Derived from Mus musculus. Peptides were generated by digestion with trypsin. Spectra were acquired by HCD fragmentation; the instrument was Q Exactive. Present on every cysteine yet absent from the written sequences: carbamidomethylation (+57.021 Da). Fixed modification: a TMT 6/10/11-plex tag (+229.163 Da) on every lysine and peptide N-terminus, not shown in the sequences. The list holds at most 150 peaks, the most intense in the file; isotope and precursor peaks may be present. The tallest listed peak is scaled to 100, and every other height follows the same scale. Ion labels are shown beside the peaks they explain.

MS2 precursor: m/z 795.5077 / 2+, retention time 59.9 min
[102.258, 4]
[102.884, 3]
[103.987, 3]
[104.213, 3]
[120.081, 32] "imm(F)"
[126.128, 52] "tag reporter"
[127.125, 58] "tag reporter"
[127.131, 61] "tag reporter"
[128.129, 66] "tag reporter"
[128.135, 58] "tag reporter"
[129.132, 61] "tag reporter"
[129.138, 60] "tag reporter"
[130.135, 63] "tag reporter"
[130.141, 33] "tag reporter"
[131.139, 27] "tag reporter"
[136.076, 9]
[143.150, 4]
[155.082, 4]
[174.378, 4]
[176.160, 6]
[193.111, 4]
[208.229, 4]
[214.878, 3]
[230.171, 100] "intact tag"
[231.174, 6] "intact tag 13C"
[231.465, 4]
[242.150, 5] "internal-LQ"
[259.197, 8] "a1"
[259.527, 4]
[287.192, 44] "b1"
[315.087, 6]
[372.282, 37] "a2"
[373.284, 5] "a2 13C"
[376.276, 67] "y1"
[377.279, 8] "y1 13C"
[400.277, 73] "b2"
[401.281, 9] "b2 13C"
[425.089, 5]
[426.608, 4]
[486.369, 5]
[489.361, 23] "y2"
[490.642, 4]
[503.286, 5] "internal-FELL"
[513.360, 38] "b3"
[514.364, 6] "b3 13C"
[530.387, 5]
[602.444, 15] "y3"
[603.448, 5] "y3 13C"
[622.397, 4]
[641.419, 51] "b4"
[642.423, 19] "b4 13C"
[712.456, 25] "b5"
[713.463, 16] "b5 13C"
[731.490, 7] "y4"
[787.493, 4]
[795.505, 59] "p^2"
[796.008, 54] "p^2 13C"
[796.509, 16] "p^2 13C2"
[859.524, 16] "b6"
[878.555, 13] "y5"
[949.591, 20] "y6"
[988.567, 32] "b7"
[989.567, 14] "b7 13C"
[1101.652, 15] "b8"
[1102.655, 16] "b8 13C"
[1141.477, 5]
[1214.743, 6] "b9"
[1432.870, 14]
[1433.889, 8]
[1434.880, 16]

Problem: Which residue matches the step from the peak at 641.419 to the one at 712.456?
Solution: The spacing of 71.037 matches alanine (A), whose residue mass is 71.037.

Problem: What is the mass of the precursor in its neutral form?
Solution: The calculation (m/z − 1.00728) × 2 returns 1589.001 Da.

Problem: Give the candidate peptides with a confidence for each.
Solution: GLLQAFELLK, 0.99

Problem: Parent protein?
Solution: Titin (Ttn, A2ASS6), residues 9493 to 9502.

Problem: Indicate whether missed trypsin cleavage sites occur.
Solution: No missed sites.

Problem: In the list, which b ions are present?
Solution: b1, b2, b3, b4, b5, b6, b7, b8 and b9.